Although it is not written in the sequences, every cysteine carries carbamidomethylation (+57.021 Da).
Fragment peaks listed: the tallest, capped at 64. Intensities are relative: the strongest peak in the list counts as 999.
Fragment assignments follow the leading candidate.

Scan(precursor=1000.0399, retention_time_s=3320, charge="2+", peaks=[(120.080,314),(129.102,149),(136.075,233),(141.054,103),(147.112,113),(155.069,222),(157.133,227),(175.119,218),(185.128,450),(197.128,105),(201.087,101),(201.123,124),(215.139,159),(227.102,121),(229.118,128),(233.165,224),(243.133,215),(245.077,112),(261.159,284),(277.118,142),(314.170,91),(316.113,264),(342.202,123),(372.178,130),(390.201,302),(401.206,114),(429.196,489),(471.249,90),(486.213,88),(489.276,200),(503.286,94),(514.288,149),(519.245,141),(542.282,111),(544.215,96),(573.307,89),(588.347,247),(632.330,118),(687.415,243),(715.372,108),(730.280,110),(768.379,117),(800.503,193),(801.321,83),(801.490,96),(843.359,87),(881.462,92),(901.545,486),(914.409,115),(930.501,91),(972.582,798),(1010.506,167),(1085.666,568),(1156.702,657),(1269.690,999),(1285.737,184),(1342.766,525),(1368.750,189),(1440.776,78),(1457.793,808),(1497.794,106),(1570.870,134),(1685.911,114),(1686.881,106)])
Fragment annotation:
175.119 y1 +R
489.276 y4 +NSI
588.347 y5 +V
687.415 y6 +V
800.503 y7 +L
901.545 y8 +T
972.582 y9 +A
1085.666 y10 +L
1156.702 y11 +A
1285.737 y12 +E
1342.766 y13 +G
1457.793 y14 +D
1570.870 y15 +I
1685.911 y16 +D
185.128 b2 +IA
314.170 b3 +E
429.196 b4 +D
542.282 b5 +I
914.409 b9
1440.776 y14-NH3
157.133 a2
514.288 a5
197.128 internal TL-H2O
201.087 internal AE
201.123 internal SI
215.139 internal TL
229.118 internal DI
245.077 internal ED
316.113 internal AED
Suggested sequence: IAEDIDGEALATLVVNSIR, probability 99%
Modified residues: none; Calculated monoisotopic mass: 1998.0633 Da; Bonds covered: 15 of 18; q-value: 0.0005; Precursor neutral mass: 1998.065 Da; Order not shown by the fragments: I1-A2, N16-I18

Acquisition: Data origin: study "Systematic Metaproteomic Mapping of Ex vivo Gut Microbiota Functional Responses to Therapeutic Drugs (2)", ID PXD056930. Conditions of this sample: organism: human gut metagenome; material: feces (ex vivo cultured gut microbiota). Cleaved with trypsin. Spectra from Orbitrap Exploris 480, fragmentation method HCD.